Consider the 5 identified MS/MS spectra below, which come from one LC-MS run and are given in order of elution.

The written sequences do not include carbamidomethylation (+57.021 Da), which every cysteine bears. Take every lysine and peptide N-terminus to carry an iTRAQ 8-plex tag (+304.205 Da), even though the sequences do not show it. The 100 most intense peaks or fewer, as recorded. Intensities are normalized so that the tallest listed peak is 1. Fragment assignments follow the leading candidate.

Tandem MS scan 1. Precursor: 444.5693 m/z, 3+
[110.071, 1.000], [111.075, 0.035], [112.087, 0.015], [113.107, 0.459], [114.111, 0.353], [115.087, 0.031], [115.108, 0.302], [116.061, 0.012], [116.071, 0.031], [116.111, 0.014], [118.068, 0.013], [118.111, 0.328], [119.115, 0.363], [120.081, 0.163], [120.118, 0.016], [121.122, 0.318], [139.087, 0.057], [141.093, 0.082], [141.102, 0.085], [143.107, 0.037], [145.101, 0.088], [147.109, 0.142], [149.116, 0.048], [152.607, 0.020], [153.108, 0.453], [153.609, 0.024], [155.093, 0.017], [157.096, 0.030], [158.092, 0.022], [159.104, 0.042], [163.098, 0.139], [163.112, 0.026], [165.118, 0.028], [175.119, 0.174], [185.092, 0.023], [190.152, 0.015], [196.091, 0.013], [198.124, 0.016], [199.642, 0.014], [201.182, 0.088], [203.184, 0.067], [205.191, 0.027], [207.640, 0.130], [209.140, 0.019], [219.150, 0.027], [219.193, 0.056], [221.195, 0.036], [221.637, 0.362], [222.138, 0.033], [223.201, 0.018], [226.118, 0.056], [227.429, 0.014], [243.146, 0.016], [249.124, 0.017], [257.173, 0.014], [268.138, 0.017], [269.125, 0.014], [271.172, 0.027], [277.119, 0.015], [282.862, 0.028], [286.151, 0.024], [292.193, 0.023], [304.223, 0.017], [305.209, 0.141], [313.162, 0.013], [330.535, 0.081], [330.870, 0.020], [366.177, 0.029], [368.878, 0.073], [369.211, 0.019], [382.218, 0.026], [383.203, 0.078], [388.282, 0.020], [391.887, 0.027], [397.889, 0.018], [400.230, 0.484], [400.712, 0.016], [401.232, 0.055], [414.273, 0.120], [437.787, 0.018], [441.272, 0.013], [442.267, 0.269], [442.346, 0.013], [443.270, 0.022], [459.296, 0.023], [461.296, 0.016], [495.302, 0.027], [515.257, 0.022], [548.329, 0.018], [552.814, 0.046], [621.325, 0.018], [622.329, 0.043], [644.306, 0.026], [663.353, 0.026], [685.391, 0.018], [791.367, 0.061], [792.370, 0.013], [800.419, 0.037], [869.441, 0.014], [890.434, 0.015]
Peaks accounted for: 175.119 y1, 400.230 y3, 515.257 y4, 644.306 y5, 791.367 y6, 890.434 y7, 442.267 b1, 221.637 b1++, 271.172 b2++, 158.092 y1-NH3, 286.151 y2-NH3, 382.218 y3-H2O, 383.203 y3-NH3, 249.124 y4-H2O++, 414.273 a1, 198.124 PQ-CO internal, 226.118 PQ internal, 277.119 FE internal, 110.071 H immonium, 112.087 R-NH3 immonium, 113.107 tag reporter, 114.111 tag reporter, 115.108 tag reporter, 116.111 tag reporter, 118.111 tag reporter, 119.115 tag reporter, 120.118 tag reporter, 121.122 tag reporter, 111.075 H immonium 13C, 222.138 b1++ 13C, 401.232 y3 13C, 443.270 b1 13C, 792.370 y6 13C
Best hit: HVFEDPQR
Match confidence: almost certain

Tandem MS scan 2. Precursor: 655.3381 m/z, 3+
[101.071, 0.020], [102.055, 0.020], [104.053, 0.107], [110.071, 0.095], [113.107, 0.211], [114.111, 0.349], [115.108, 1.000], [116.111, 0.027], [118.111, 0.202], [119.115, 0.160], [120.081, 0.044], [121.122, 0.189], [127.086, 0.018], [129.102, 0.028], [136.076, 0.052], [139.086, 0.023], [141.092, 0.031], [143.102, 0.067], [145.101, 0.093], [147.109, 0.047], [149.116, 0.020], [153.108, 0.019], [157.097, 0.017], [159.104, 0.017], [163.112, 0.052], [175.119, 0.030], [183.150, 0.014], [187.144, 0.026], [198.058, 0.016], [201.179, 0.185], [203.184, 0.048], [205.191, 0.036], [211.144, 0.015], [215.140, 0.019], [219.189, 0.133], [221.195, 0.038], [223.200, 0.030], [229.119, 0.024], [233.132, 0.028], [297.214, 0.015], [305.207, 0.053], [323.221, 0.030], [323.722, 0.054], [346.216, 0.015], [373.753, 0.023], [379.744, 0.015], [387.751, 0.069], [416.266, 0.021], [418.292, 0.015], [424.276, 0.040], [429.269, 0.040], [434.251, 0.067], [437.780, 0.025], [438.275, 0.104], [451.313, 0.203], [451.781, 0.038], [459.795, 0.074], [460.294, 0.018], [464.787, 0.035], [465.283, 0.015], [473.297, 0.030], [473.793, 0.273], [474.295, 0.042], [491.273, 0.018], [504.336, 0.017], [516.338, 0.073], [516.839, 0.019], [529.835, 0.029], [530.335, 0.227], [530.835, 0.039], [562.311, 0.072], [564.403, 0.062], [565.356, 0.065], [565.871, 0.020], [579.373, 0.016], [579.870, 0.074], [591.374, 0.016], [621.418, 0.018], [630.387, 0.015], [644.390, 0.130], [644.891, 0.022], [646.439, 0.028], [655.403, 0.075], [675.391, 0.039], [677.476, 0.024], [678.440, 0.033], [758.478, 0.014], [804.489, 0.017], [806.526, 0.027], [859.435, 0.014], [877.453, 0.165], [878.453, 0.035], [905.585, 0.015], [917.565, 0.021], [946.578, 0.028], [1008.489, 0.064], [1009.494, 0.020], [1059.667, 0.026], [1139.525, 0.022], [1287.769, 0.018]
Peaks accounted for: 451.313 y1, 565.356 y2, 678.440 y3, 434.251 b1, 562.311 b2, 675.391 b3, 877.453 b5, 1008.489 b6, 1139.525 b7, 859.435 b5-H2O, 101.071 Q immonium, 102.055 E immonium, 104.053 M immonium, 305.207 tag ion, 113.107 tag reporter, 114.111 tag reporter, 115.108 tag reporter, 116.111 tag reporter, 118.111 tag reporter, 119.115 tag reporter, 121.122 tag reporter, 878.453 b5 13C, 1009.494 b6 13C
Best hit: EQLSDMMM(ox)LNK
Match confidence: highly likely
Not ruled out: EQLSDMM(ox)MLNK - less likely
Positional isomers that this scan does not fully resolve.

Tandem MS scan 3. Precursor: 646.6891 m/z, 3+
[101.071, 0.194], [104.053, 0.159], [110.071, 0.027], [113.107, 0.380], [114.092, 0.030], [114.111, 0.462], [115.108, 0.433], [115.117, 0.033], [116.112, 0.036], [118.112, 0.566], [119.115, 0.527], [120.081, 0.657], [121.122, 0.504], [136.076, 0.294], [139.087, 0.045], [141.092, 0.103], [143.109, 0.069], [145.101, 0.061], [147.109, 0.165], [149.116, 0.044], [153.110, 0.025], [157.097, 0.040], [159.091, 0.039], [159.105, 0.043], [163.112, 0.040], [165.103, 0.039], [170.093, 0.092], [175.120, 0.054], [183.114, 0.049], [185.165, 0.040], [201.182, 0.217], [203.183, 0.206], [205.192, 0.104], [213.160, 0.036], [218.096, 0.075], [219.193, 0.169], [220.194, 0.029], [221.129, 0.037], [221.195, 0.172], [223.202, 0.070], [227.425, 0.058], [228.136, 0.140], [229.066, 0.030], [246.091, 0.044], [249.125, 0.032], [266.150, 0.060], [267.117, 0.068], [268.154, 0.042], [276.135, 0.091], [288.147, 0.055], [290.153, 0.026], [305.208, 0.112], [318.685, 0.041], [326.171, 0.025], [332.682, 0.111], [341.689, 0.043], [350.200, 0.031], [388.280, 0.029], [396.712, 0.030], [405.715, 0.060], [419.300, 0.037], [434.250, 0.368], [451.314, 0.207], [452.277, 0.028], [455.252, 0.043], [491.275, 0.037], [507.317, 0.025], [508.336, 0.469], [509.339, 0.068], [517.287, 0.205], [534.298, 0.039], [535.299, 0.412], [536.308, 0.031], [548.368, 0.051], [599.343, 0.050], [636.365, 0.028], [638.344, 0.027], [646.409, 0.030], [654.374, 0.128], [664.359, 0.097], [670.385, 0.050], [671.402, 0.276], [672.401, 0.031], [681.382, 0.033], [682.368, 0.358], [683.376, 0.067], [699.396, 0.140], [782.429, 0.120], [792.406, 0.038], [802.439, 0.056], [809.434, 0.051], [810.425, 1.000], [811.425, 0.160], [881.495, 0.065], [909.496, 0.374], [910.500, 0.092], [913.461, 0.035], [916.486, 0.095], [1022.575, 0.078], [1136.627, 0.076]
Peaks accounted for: 451.314 y1, 508.336 y2, 671.402 y3, 802.439 y4, 916.486 y5, 434.250 b1, 535.299 b2, 682.368 b3, 810.425 b4, 909.496 b5, 1022.575 b6, 1136.627 b7, 517.287 b2-H2O, 664.359 b3-H2O, 792.406 b4-H2O, 654.374 a3, 782.429 a4, 881.495 a5, 185.165 VL-CO internal, 213.160 VL internal, 218.096 NM-CO internal, 246.091 NM internal, 276.135 FQ internal, 101.071 Q immonium, 104.053 M immonium, 136.076 Y immonium, 305.208 tag ion, 113.107 tag reporter, 114.111 tag reporter, 115.108 tag reporter, 115.117 tag reporter, 116.112 tag reporter, 118.112 tag reporter, 119.115 tag reporter, 121.122 tag reporter, 509.339 y2 13C, 536.308 b2 13C, 672.401 y3 13C, 683.376 b3 13C, 811.425 b4 13C, 910.500 b5 13C
Best hit: ETFQVLNMYGK
Match confidence: almost certain

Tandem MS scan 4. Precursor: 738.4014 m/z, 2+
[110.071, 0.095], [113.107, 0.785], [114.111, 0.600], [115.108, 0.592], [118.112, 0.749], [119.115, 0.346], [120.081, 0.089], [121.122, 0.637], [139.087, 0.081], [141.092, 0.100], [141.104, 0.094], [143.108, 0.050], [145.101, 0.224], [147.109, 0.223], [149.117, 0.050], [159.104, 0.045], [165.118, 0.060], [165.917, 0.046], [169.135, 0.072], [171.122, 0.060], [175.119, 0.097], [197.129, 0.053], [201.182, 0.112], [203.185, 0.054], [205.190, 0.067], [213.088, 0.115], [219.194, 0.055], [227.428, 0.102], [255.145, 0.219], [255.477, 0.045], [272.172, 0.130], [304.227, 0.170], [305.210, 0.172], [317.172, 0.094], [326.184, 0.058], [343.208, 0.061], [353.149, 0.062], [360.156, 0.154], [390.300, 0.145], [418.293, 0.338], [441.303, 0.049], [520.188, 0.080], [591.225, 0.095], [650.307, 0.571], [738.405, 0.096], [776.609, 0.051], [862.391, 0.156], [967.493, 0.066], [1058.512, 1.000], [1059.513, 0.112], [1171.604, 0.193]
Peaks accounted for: 175.119 y1, 272.172 y2, 343.208 y3, 650.307 y5, 862.391 y7, 1058.512 y9, 418.293 b1, 255.145 y2-NH3, 326.184 y3-NH3, 390.300 a1, 738.405 precursor++, 169.135 PV-CO internal, 197.129 PV internal, 213.088 PD internal, 360.156 PDF internal, 520.188 PDFC internal, 591.225 PDFCA internal, 305.210 tag ion, 113.107 tag reporter, 114.111 tag reporter, 115.108 tag reporter, 118.112 tag reporter, 119.115 tag reporter, 121.122 tag reporter, 1059.513 y9 13C
Best hit: IPVPDFCAPR
Match confidence: almost certain

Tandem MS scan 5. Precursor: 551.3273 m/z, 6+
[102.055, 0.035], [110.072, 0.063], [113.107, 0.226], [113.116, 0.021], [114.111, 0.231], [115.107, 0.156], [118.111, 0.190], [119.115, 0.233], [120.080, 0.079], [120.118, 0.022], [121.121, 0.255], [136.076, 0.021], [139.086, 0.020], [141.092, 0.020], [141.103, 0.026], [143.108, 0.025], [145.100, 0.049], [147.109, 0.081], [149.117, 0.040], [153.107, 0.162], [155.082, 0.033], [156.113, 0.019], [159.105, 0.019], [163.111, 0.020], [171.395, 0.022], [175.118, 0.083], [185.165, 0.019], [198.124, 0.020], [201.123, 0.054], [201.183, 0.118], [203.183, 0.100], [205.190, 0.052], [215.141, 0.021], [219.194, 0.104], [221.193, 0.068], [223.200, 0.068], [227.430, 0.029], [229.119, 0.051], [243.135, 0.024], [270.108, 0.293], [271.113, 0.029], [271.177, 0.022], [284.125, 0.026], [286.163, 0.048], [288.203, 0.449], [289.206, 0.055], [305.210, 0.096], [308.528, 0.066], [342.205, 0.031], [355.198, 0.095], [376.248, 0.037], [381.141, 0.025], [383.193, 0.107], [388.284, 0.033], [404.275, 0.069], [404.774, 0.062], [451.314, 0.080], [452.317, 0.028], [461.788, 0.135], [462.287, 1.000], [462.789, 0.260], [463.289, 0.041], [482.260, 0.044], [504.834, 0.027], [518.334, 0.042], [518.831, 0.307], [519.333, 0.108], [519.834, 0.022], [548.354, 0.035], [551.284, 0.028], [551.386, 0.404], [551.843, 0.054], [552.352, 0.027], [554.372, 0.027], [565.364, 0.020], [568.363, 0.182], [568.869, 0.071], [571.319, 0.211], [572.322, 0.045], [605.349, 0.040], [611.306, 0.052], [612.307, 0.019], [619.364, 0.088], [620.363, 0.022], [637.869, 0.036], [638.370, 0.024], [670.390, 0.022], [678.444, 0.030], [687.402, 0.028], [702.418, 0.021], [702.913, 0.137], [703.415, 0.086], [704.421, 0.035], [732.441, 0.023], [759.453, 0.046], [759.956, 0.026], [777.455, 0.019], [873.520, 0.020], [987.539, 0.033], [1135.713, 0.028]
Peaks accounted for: 175.118 y1, 288.203 y2, 571.319 y5, 286.163 y5++, 670.390 y6, 637.869 y9++, 687.402 y10++, 376.248 b1, 462.287 b3++, 518.831 b4++, 1135.713 b5, 568.363 b5++, 702.913 b8++, 759.453 b9++, 873.520 b11++, 271.177 y2-NH3, 229.119 y4-NH3++, 155.082 PG internal, 243.135 EI internal, 270.108 PGD internal, 284.125 PAD internal, 383.193 PGDI internal, 482.260 PGDIV internal, 605.349 GDK internal, 704.421 VGDK internal, 102.055 E immonium, 305.210 tag ion, 113.107 tag reporter, 113.116 tag reporter, 114.111 tag reporter, 115.107 tag reporter, 118.111 tag reporter, 119.115 tag reporter, 120.118 tag reporter, 121.121 tag reporter, 271.113 PGD internal 13C, 289.206 y2 13C, 462.789 b3++ 13C, 463.289 b3++ 13C2, 519.333 b4++ 13C, 519.834 b4++ 13C2, 568.869 b5++ 13C, 572.322 y5 13C, 638.370 y9++ 13C, 703.415 b8++ 13C, 759.956 b9++ 13C
Best hit: AKDIVPGDIVEIAVGDKVPADIR
Match confidence: almost certain

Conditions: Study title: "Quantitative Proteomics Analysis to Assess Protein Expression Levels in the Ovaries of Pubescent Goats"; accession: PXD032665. The sample was taken from Capra hircus. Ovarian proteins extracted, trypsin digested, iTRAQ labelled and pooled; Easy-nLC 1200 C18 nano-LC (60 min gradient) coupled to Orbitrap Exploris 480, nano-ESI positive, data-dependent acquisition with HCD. Digestion protease: trypsin.